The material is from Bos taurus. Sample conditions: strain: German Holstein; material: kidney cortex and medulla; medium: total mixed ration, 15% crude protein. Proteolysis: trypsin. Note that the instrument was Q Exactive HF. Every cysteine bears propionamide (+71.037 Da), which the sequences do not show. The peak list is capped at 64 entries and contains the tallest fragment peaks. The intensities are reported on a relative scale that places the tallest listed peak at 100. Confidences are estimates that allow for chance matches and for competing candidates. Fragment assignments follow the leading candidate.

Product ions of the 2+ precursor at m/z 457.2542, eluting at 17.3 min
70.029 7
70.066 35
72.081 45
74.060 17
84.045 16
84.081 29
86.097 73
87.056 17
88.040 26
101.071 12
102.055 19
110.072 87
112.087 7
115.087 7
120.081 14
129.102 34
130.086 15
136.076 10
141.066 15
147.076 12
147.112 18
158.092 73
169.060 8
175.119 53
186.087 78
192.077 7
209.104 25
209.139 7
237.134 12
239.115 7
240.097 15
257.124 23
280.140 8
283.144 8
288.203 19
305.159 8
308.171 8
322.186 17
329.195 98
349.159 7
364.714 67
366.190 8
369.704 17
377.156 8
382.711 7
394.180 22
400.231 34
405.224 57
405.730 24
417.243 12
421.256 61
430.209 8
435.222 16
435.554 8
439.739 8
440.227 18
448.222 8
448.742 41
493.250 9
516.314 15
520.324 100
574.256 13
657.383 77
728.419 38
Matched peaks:
immonium V 72.081
a1 87.056
immonium H 110.072
immonium R-NH3 112.087
immonium F 120.081
a2 158.092
b2-NH3 169.060
y1 175.119
b2 186.087
int(AH) 209.104
int(HV-CO) 209.139
int(HV) 237.134
b3-H2O 239.115
b3-NH3 240.097
b3 257.124
int(AAH) 280.140
y2-NH3 305.159
int(AHV) 308.171
y2 322.186
y5^2 329.195
y6^2 364.714
a4 366.190
b4-NH3 377.156
b4 394.180
y7^2 400.231
y3 421.256
p-NH3^2 448.742
b5 493.250
y4 520.324
y5 657.383
y6 728.419
Likeliest peptide: NAAHVVFR
Posterior probability: 99%
Elemental formula: C41H64N14O10
Theoretical neutral mass: 912.4930 Da
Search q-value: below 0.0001
From protein: Pyridine nucleotide-disulfide oxidoreductase domain-containing protein 2 (PYROXD2, Q3MHH6)
Position in protein: 569-576
Organism: Bos taurus
Neutral mass: 912.494 Da
Residues the ladder does not order: none